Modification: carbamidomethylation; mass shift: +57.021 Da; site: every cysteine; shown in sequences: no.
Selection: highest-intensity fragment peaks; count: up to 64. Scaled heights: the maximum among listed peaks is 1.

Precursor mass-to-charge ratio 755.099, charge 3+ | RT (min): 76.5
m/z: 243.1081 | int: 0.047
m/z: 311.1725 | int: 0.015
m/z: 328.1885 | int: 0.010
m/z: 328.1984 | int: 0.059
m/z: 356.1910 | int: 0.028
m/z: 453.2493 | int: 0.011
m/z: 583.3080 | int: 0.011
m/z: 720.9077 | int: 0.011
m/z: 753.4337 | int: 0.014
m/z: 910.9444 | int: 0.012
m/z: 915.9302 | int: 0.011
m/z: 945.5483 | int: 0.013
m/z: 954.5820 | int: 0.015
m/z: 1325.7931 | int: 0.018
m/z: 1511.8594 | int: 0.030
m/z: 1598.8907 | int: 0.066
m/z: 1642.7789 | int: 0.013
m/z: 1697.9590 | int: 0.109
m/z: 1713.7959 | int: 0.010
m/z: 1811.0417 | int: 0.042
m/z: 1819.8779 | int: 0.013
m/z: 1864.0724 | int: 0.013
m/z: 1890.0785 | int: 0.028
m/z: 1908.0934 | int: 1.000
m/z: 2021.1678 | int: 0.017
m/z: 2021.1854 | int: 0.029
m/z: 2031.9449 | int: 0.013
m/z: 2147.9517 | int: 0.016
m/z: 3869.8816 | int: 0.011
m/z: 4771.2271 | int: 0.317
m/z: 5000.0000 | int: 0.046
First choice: AGNIPIVSADSELLLQTPIRR
Probability correct: 90%
Other candidates: none close
PTMs: none | Chemical formula: C99H171N29O31 | Monoisotopic mass: 2262.2696 Da | Precursor neutral mass: 2262.275 Da | Stretches of unproven order: A1-N3, S11-R21
Peak labels: 243.1081 b(3), 328.1984 a(4), 356.1910 b(4), 453.2493 b(5), 583.3080 int. PIVSAD, 720.9077 y(12) 2+, 753.4337 y(6)-NH3, 945.5483 y(17)-H2O 2+, 1325.7931 y(11), 1511.8594 y(13), 1598.8907 y(14), 1697.9590 y(15), 1811.0417 y(16), 1890.0785 y(17)-H2O, 1908.0934 y(17), 2021.1678 y(18)

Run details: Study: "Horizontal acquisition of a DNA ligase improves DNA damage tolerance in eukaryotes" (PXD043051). Species sampled: Adineta vaga. Conditions of this sample: material: whole animal soluble protein extract. Proteins were proteolysed with trypsin. Acquired on timsTOF Pro.